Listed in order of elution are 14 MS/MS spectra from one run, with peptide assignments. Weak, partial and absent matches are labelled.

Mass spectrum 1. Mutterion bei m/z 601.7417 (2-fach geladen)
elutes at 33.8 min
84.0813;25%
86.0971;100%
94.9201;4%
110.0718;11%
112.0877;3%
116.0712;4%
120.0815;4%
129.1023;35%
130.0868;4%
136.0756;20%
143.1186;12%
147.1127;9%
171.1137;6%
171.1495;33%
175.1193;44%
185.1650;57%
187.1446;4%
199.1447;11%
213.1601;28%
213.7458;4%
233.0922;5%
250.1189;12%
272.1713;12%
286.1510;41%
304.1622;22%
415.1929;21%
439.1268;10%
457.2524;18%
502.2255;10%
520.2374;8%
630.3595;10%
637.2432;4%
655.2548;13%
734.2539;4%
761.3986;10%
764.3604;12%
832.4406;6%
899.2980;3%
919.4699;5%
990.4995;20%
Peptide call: none found

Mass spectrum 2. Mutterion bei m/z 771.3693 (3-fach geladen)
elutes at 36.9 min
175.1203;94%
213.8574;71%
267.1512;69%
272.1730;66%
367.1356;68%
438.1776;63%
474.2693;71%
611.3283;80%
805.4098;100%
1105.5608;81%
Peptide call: FFDDDRLHYNALGHHEVAR [60%]
Fragment assignments: {"175.1203": "y1", "267.1512": "a2", "474.2693": "y4", "611.3283": "y5", "805.4098": "y7"}

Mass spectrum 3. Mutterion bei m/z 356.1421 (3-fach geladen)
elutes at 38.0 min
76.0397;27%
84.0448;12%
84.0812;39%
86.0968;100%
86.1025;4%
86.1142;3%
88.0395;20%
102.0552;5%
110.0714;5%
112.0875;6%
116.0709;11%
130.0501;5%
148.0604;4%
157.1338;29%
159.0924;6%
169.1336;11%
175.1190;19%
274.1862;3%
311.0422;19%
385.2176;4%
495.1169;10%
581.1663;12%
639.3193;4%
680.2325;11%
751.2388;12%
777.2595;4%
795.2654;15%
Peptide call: no confident match

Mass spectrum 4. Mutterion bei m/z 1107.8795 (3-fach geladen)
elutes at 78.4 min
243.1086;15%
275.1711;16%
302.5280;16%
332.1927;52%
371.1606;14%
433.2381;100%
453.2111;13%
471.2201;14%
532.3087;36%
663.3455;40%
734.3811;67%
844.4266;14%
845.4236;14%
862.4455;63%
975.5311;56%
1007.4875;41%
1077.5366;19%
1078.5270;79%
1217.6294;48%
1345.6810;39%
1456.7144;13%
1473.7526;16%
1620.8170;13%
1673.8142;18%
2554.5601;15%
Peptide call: unknown

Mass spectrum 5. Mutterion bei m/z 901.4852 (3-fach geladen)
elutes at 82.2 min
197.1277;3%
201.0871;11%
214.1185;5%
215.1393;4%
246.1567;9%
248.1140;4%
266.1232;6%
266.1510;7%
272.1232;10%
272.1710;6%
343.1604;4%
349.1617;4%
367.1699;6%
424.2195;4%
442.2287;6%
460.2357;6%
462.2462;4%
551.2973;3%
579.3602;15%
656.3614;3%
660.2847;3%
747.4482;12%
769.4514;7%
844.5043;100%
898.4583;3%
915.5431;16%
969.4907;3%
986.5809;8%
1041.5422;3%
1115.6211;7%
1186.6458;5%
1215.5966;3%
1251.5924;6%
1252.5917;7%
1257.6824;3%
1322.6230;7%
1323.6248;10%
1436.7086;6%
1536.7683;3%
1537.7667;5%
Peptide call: unknown
Part of the spectrum fits: GAHTLAAEATELFEDAR [z=2] - y2 246.1567, b3 266.1232, b4 367.1699, b6 551.2973, y11 1251.5924, y12 1322.6230

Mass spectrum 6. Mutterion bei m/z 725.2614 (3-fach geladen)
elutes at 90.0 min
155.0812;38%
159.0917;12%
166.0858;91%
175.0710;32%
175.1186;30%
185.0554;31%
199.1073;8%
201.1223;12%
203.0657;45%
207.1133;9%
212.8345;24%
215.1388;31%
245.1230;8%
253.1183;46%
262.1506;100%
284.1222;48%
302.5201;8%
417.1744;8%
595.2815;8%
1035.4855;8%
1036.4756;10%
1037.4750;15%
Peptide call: unknown

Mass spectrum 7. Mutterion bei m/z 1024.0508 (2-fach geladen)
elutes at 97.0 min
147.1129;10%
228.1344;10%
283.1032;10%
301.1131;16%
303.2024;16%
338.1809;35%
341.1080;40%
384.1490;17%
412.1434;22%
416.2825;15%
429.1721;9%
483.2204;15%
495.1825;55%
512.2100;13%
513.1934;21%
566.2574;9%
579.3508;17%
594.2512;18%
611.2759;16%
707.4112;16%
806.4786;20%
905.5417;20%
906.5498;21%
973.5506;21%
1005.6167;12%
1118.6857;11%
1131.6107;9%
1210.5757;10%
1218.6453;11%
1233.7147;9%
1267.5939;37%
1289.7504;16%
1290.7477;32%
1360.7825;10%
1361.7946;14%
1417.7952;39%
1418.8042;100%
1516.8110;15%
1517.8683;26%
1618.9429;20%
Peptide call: no confident match
Part of the spectrum fits: QGDGATVGAGDLVVVQYLGVK [z=2] - y1 147.1129, b3 301.1131, y3 303.2024, b5 429.1721, y5 579.3508, y6 707.4112, y7 806.4786, y8 905.5417, y12 1289.7504, y13 1360.7825

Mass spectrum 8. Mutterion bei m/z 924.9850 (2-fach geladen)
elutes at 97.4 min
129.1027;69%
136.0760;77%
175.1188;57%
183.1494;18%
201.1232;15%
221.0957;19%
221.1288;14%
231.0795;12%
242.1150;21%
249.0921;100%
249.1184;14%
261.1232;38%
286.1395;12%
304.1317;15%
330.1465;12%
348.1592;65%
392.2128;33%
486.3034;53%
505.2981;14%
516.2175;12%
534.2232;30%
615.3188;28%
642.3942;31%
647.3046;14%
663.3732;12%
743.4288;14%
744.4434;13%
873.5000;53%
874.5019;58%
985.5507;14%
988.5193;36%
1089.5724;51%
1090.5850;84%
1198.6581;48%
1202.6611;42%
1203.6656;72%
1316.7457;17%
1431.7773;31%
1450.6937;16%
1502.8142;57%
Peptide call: M(+15.99)TVADIISEPLSAIGTSK [99%]
Theoretical neutral mass: 1847.9550 Da
Error: +0.2 ppm
Intensity explained: 44%
Backbone bonds with an ion: 9 of 17
Fragment assignments: {"129.1027": "y1-18", "221.0957": "a2", "231.0795": "b2-18", "249.0921": "b2", "286.1395": "int(VAD)", "330.1465": "b3-18", "348.1592": "b3", "392.2128": "y4", "505.2981": "y5", "516.2175": "b5-18", "534.2232": "b5", "647.3046": "b6", "663.3732": "y7", "873.5000": "y9", "874.5019": "y9 isotope", "1089.5724": "y11", "1202.6611": "y12"}

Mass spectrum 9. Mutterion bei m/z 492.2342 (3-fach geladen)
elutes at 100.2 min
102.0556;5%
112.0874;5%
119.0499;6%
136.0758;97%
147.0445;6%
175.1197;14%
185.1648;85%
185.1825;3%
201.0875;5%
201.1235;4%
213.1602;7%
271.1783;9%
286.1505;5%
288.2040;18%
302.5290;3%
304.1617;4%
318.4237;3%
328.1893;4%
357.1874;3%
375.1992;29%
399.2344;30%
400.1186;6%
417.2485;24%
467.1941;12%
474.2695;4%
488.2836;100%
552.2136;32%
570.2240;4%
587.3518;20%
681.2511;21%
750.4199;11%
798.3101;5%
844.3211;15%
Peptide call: (+42.01)-SIEEEDELAELR [75%]
Fragment assignments: {"102.0556": "a1", "112.0874": "Imm-R-17", "175.1197": "y1", "271.1783": "y2-17", "288.2040": "y2", "399.2344": "y3-18", "417.2485": "y3", "488.2836": "y4"}

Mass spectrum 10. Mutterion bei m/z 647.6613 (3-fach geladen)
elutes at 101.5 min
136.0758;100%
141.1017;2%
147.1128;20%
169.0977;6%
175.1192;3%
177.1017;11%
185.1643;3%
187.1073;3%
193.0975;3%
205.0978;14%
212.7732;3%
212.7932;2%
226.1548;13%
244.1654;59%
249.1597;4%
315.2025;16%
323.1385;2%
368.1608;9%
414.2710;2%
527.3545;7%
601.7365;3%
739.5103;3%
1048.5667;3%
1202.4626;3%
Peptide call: not identified

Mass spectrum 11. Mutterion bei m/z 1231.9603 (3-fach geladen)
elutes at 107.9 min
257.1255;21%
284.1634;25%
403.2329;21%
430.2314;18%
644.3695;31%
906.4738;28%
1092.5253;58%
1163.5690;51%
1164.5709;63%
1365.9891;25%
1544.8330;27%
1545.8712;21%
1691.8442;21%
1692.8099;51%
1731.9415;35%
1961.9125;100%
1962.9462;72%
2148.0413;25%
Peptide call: no confident match

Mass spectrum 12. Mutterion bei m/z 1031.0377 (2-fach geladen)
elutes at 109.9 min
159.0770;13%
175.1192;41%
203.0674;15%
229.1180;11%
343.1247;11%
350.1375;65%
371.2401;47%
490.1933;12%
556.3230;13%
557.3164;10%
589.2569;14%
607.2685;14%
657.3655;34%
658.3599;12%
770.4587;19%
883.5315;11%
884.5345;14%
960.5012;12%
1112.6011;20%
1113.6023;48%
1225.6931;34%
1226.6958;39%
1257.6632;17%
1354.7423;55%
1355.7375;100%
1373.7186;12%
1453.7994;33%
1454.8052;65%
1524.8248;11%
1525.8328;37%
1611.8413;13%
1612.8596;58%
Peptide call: unassigned
Part of the spectrum fits: SDFVSAVELNDLLTGGAPVR [z=2] - y1 175.1192, b2 203.0674, b3 350.1375, y3 371.2401, y6 556.3230, b6 607.2685, y7 657.3655, y9 883.5315, y11 1112.6011, y12 1225.6931, y14 1453.7994

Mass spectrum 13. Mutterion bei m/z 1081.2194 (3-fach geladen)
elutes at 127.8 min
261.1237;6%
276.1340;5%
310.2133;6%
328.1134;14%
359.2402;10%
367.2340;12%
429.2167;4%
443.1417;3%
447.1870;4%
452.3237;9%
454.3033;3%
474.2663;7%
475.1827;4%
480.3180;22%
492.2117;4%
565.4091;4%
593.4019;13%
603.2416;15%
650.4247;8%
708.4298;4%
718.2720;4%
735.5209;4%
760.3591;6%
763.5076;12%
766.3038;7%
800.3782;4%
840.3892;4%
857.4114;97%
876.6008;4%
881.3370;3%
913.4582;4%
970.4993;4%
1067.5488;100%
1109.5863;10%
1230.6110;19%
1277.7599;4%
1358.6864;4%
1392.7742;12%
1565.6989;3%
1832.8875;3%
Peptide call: unknown

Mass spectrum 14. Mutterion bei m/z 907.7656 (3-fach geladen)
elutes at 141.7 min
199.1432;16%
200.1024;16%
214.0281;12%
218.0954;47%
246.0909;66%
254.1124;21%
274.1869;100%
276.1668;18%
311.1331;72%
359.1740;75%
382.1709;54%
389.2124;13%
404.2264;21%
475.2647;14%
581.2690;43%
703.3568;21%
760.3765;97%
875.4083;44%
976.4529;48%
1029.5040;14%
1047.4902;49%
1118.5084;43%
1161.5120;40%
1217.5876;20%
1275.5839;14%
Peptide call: unassigned

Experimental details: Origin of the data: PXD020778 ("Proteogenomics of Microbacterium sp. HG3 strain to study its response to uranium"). Material from Microbacterium sp. was analysed. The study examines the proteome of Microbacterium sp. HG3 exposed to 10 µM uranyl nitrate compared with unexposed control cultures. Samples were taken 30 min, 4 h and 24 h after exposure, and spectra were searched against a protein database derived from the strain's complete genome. Sample conditions: strain: HG3. The proteins were cleaved with trypsin. The mass spectrometer was Q Exactive HF.